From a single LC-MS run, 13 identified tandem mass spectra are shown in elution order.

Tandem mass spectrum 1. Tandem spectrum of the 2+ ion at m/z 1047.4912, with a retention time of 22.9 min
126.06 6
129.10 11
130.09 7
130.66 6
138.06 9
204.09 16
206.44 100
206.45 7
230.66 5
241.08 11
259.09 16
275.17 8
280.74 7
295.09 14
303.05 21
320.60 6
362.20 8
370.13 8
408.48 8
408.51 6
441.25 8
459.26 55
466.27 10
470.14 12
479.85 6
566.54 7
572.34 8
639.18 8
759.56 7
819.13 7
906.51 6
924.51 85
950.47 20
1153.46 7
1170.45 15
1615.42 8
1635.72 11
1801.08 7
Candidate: EEEEEATNTHPPASLPSQK
Reliability: probable
Also possible: none close
Molecular formula: C87H136N24O36; Error: +6.2 ppm; Explained intensity: 47%; Protein match: Chromogranin-A (CHGA, P10645); Location: 175-193; Protein's organism: Homo sapiens; Precursor neutral mass: 2092.968 Da; Peptide ends: one end was not made by the enzyme
Annotated peaks:
* 924.51 = y9+
* 459.26 = y4+
* 259.09 = b2+
* 1170.45 = b10+
* 1635.72 = b15+
* 241.08 = b2-H2O+
* 129.10 = y1-H2O+
* 466.27 = internal-PPASL
* 275.17 = y2+
* 362.20 = y3+
* 370.13 = b3-H2O+
* 441.25 = y4-H2O+
* 572.34 = y5+
* 130.09 = y1-NH3+
* 906.51 = y9-H2O+

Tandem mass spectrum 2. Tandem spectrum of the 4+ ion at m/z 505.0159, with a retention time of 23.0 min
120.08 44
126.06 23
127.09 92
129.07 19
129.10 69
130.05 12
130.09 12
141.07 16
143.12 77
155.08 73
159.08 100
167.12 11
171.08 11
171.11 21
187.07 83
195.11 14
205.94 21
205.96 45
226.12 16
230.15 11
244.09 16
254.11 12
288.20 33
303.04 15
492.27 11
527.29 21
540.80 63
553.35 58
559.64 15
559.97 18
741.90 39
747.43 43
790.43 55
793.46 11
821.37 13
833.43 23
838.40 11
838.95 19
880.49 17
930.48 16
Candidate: DAGPPPGAAPRPADGHPRPLA
Reliability: probable
Also possible: none close
Molecular formula: C88H137N29O26; Error: +2.7 ppm; Explained intensity: 38%; Protein match: Beta-1,3-N-acetylglucosaminyltransferase lunatic fringe (LFNG, Q8NES3); Location: 87-107; Protein's organism: Homo sapiens; Precursor neutral mass: 2016.034 Da; Peptide ends: one end was not made by the enzyme
Annotated peaks:
* 159.08 = a2+
* 187.07 = b2+
* 553.35 = y5+
* 790.43 = y16++
* 747.43 = y7+
* 741.90 = y15++
* 527.29 = y16+++
* 838.95 = y17++
* 559.97 = y17+++ M+1
* 244.09 = b3+
* 226.12 = internal-AGP
* 559.64 = y17+++

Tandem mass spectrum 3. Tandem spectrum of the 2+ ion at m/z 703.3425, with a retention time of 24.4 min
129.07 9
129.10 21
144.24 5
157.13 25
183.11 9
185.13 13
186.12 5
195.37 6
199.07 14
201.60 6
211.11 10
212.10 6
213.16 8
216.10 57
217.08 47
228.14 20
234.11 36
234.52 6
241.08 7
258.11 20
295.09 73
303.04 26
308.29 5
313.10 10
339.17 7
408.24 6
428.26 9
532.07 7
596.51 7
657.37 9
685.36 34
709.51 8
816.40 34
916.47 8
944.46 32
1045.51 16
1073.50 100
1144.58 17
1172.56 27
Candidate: ALSRQEMQEVQS
Reliability: secure
Also possible: none close
Molecular formula: C56H96N18O22S; Error: +2.6 ppm; Explained intensity: 66%; Protein match: Heterogeneous nuclear ribonucleoproteins A2/B1 (HNRNPA2B1, P22626); Location: 187-198; Protein's organism: Homo sapiens; Precursor neutral mass: 1404.670 Da; Peptide ends: one end was not made by the enzyme
Annotated peaks:
* 1073.50 = b9+
* 216.10 = y2-H2O+
* 217.08 = y2-NH3+
* 234.11 = y2+
* 816.40 = b7+
* 685.36 = b6+
* 944.46 = b8+
* 1172.56 = b10+
* 157.13 = a2+
* 258.11 = internal-QE
* 228.14 = internal-VQ
* 1144.58 = a10+
* 1045.51 = a9+
* 185.13 = b2+
* 428.26 = b4+
* 657.37 = a6+
* 916.47 = a8+

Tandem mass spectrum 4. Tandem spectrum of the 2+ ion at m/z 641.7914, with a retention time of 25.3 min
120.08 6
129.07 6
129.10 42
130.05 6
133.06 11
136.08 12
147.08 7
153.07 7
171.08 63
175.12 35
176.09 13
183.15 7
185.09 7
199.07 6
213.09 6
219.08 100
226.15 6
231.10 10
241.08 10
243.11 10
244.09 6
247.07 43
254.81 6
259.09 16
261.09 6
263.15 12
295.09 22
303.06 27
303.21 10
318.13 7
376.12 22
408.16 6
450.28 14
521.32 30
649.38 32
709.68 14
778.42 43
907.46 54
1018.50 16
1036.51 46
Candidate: DMEEEQAFKR
Reliability: secure
Also possible: none close
Molecular formula: C53H83N15O20S; Error: +1.8 ppm; Explained intensity: 62%; Protein match: Heterogeneous nuclear ribonucleoprotein K (HNRNPK, P61978); Location: 26-35; Protein's organism: Homo sapiens; Precursor neutral mass: 1281.568 Da; Peptide ends: one end was not made by the enzyme
Annotated peaks:
* 219.08 = a2+
* 907.46 = y7+
* 1036.51 = y8+
* 247.07 = b2+
* 778.42 = y6+
* 175.12 = y1+
* 649.38 = y5+
* 521.32 = y4+
* 376.12 = b3+
* 259.09 = internal-EE
* 1018.50 = y8-H2O+
* 450.28 = y3+
* 303.21 = y2+
* 231.10 = internal-EE-CO
* 241.08 = internal-EE-H2O
* 261.09 = internal-ME
* 120.08 = imm(F)

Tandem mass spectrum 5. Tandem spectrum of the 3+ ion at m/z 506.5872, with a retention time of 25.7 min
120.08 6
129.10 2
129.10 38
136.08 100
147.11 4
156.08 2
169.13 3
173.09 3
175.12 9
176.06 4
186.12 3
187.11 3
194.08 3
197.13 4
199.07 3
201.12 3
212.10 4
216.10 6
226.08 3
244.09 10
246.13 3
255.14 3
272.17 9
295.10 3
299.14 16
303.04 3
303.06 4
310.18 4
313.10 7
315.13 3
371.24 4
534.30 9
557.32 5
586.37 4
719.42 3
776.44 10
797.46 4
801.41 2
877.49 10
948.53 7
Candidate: YYNEATGGKYVPR
Reliability: secure
Also possible: none close
Molecular formula: C69H100N18O21; Error: +5.7 ppm; Explained intensity: 66%; Precursor neutral mass: 1516.740 Da; Peptide ends: one end was not made by the enzyme
Annotated peaks:
* 136.08 = imm(Y)
* 299.14 = a2+
* 877.49 = y8+
* 776.44 = y7+
* 244.09 = internal-NE
* 534.30 = y4+
* 272.17 = y2+
* 175.12 = y1+
* 948.53 = y9+
* 216.10 = internal-TGG
* 371.24 = y3+
* 197.13 = internal-VP
* 226.08 = internal-NE-H2O
* 186.12 = y3++
* 315.13 = internal-NEA
* 255.14 = y2-NH3+
* 173.09 = internal-AT
* 719.42 = y6+
* 169.13 = internal-VP-CO

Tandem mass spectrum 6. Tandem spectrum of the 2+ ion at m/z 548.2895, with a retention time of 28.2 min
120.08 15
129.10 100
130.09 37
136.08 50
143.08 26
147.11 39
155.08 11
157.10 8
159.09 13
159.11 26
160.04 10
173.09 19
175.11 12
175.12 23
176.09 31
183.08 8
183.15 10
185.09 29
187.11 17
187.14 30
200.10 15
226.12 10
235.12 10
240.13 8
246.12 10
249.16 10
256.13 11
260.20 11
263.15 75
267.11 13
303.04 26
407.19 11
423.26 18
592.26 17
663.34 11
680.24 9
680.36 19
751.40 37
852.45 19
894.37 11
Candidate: AATTAQEYLK
Reliability: secure
Also possible: none close
Molecular formula: C48H78N12O17; Error: +3.3 ppm; Explained intensity: 44%; Protein match: Villin-1 (VIL1, P09327); Location: 674-683; Protein's organism: Homo sapiens; Precursor neutral mass: 1094.564 Da; Peptide ends: one end was not made by the enzyme
Annotated peaks:
* 129.10 = y1-H2O+
* 136.08 = imm(Y)
* 147.11 = y1+
* 751.40 = y6+
* 130.09 = y1-NH3+
* 143.08 = b2+
* 852.45 = y7+
* 680.36 = y5+
* 423.26 = y3+
* 260.20 = y2+
* 663.34 = y5-NH3+
* 226.12 = b3-H2O+

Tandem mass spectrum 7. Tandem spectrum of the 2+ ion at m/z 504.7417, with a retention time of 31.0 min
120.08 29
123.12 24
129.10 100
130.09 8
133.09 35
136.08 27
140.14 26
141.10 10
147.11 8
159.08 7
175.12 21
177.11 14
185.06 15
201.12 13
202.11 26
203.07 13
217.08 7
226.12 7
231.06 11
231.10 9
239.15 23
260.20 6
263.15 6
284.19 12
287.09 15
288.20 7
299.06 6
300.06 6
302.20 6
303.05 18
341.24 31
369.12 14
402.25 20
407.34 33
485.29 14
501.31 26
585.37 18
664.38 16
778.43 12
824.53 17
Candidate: DDNYVNLR
Reliability: secure
Also possible: none close
Molecular formula: C42H65N13O16; Error: +1.6 ppm; Explained intensity: 21%; Protein match: Beta-1,3-N-acetylglucosaminyltransferase lunatic fringe (LFNG, Q8NES3); Location: 201-208; Protein's organism: Homo sapiens; Precursor neutral mass: 1007.469 Da; Peptide ends: one end was not made by the enzyme
Annotated peaks:
* 136.08 = imm(Y)
* 501.31 = y4+
* 175.12 = y1+
* 402.25 = y3+
* 664.38 = y5+
* 203.07 = a2+
* 778.43 = y6+
* 231.06 = b2+
* 288.20 = y2+

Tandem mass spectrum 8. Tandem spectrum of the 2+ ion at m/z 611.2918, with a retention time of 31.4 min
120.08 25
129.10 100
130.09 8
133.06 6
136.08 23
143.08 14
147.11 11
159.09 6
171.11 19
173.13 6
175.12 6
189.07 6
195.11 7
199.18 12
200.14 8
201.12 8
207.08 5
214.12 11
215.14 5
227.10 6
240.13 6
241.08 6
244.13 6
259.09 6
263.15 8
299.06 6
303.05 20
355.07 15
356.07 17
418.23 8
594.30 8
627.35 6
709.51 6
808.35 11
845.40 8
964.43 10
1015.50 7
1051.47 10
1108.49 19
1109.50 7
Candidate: IGSGVERMGAGMG
Reliability: probable
Also possible: none close
Molecular formula: C48H84N16O17S2; Error: +4.0 ppm; Explained intensity: 20%; Protein match: Heterogeneous nuclear ribonucleoprotein M (HNRNPM, P52272); Location: 479-491; Protein's organism: Homo sapiens; Precursor neutral mass: 1220.569 Da; Peptide ends: one end was not made by the enzyme
Annotated peaks:
* 1108.49 = y12+
* 171.11 = b2+
* 808.35 = y8+
* 964.43 = y10+
* 1051.47 = y11+
* 1015.50 = b11+
* 240.13 = b3-H2O+
* 189.07 = y2-H2O+
* 207.08 = y2+

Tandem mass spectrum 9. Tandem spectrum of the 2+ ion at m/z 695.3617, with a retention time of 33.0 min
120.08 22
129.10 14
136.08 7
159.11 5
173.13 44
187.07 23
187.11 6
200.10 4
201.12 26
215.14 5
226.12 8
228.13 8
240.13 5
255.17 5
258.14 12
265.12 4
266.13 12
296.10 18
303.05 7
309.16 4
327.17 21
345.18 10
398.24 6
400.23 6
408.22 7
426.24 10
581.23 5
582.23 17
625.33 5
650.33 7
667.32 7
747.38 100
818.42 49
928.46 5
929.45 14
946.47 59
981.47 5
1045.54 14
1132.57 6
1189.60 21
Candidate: SLGSVQAPSYGARP
Reliability: secure
Also possible: none close
Molecular formula: C60H96N18O20; Error: +2.9 ppm; Explained intensity: 72%; Protein match: Keratin, type I cytoskeletal 18 (KRT18, P05783); Location: 15-28; Protein's organism: Homo sapiens; Precursor neutral mass: 1388.709 Da; Peptide ends: one end was not made by the enzyme
Annotated peaks:
* 747.38 = y7+
* 946.47 = y9+
* 818.42 = y8+
* 173.13 = a2+
* 201.12 = b2+
* 327.17 = b4-H2O+
* 1189.60 = y12+
* 1045.54 = y10+
* 929.45 = y9-NH3+
* 258.14 = b3+
* 426.24 = b5-H2O+
* 345.18 = b4+
* 228.13 = internal-VQ
* 650.33 = y6+
* 136.08 = imm(Y)
* 1132.57 = y11+
* 400.23 = y4+
* 187.11 = internal-SV
* 240.13 = b3-H2O+
* 928.46 = y9-H2O+
* 625.33 = b7-H2O+
* 159.11 = internal-SV-CO
* 200.10 = internal-QA

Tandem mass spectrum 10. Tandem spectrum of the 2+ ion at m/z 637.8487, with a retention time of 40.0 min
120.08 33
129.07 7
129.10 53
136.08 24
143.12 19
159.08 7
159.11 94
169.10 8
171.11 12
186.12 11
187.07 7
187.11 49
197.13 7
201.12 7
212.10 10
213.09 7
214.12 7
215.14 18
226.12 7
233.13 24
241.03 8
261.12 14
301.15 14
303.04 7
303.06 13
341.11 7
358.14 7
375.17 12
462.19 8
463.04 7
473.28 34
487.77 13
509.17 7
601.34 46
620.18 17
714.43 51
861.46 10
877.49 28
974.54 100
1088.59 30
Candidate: SVNPYLQGQRL
Reliability: secure
Also possible: none close
Molecular formula: C56H91N17O17; Error: +3.9 ppm; Explained intensity: 67%; Protein match: Neuroendocrine protein 7B2 (SCG5, P05408); Location: 182-192; Protein's organism: Homo sapiens; Precursor neutral mass: 1273.683 Da; Peptide ends: one end was not made by the enzyme
Annotated peaks:
* 974.54 = y8+
* 159.11 = a2+
* 714.43 = y6+
* 187.11 = b2+
* 601.34 = y5+
* 473.28 = y4+
* 1088.59 = y9+
* 877.49 = y7+
* 136.08 = imm(Y)
* 233.13 = internal-PY-CO
* 301.15 = b3+
* 261.12 = internal-PY
* 487.77 = y8++
* 375.17 = internal-NPY
* 186.12 = internal-VN-CO
* 212.10 = internal-NP
* 169.10 = b2-H2O+
* 214.12 = internal-VN

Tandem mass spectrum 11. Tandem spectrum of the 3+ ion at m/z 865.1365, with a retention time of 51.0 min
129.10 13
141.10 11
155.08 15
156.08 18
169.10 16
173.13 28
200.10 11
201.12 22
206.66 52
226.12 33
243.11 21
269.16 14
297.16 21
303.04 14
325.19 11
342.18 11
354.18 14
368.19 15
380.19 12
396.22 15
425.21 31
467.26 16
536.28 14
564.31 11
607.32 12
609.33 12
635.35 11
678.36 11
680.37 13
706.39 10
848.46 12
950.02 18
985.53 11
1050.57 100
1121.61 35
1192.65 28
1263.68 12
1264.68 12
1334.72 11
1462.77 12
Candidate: SLAGPAGAAPAPGLGAAAAAPGALVRDVHS
Reliability: probable
Also possible: none close
Molecular formula: C113H185N35O35; Error: +4.0 ppm; Explained intensity: 65%; Protein match: Beta-1,3-N-acetylglucosaminyltransferase lunatic fringe (LFNG, Q8NES3); Location: 44-73; Protein's organism: Homo sapiens; Precursor neutral mass: 2592.388 Da; Peptide ends: one end was not made by the enzyme
Annotated peaks:
* 1050.57 = y10+
* 1121.61 = y11+
* 226.12 = internal-AGP
* 1192.65 = y12+
* 173.13 = a2+
* 201.12 = b2+
* 297.16 = internal-AGPA
* 243.11 = y2+
* 169.10 = internal-PA
* 467.26 = internal-PGLGAA
* 368.19 = internal-PAGAA
* 396.22 = internal-PGLGA
* 155.08 = internal-GP
* 536.28 = b7-H2O+
* 607.32 = b8-H2O+
* 1264.68 = y13+ M+1
* 1263.68 = y13+
* 1462.77 = y16+
* 342.18 = y3+
* 1334.72 = y14+
* 678.36 = b9-H2O+
* 200.10 = internal-AGA
* 141.10 = internal-PA-CO
* 325.19 = internal-PGLG

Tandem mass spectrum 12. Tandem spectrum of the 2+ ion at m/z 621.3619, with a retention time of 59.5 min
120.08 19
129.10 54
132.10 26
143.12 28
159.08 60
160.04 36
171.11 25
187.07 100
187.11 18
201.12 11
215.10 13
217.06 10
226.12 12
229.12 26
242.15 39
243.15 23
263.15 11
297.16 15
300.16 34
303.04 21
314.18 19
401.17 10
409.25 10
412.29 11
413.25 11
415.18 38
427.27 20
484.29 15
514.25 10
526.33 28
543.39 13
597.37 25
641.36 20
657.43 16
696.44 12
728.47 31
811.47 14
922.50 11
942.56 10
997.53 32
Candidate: DALDVANKIGII
Reliability: secure
Also possible: none close
Molecular formula: C55H96N14O18; Error: +5.3 ppm; Explained intensity: 63%; Protein match: Large ribosomal subunit protein uL23 (RPL23A, P62750); Location: 145-156; Protein's organism: Homo sapiens; Precursor neutral mass: 1240.709 Da; Peptide ends: one end was not made by the enzyme
Annotated peaks:
* 187.07 = b2+
* 159.08 = a2+
* 415.18 = b4+
* 300.16 = b3+
* 997.53 = b10+
* 728.47 = y7+
* 143.12 = internal-VA-CO
* 229.12 = internal-LD
* 132.10 = y1+
* 171.11 = internal-VA
* 243.15 = internal-NK
* 427.27 = internal-ANKI
* 314.18 = internal-ANK
* 187.11 = internal-DV-CO
* 657.43 = y6+
* 543.39 = y5+
* 215.10 = internal-DV
* 413.25 = internal-VANK
* 412.29 = internal-KIGI
* 201.12 = internal-LD-CO
* 922.50 = b9-H2O+
* 942.56 = y9+
* 514.25 = b5+

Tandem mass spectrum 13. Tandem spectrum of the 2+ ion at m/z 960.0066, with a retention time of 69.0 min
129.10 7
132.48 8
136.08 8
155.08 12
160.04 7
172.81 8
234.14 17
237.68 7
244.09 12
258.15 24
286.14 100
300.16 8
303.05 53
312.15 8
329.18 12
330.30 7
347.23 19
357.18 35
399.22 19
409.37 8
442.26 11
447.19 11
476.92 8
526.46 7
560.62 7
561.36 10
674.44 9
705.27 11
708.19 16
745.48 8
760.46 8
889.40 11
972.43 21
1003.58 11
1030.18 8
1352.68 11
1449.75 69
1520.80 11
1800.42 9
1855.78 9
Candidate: DGIIAPGYEEEALTILSK
Reliability: secure
Also possible: none close
Molecular formula: C86H139N19O30; Error: +2.7 ppm; Explained intensity: 55%; Protein match: Bifunctional purine biosynthesis protein ATIC (ATIC, P31939); Location: 339-356; Protein's organism: Homo sapiens; Precursor neutral mass: 1917.999 Da; Peptide ends: one end was not made by the enzyme
Annotated peaks:
* 286.14 = b3+
* 1449.75 = y13+
* 258.15 = a3+
* 399.22 = b4+
* 347.23 = y3+
* 234.14 = y2+
* 155.08 = internal-PG
* 1003.58 = y9+
* 1520.80 = y14+
* 705.27 = internal-PGYEEE
* 447.19 = internal-PGYE
* 1352.68 = y12+
* 561.36 = y5+
* 674.44 = y6+
* 136.08 = imm(Y)
* 745.48 = y7+
* 129.10 = y1-H2O+

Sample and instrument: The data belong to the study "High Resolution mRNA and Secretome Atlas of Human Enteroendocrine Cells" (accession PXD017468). Sample organism: Homo sapiens. Recorded for this sample: material: organoid conditioned medium; treatment: forskolin; dose: 10 µM; time: 24 h secretion after 5 days differentiation; extract: 10 kDa filtrate, endogenous peptides. Proteins were proteolysed with trypsin. Mass spectrometer: Q Exactive HF. Fragmentation method: HCD.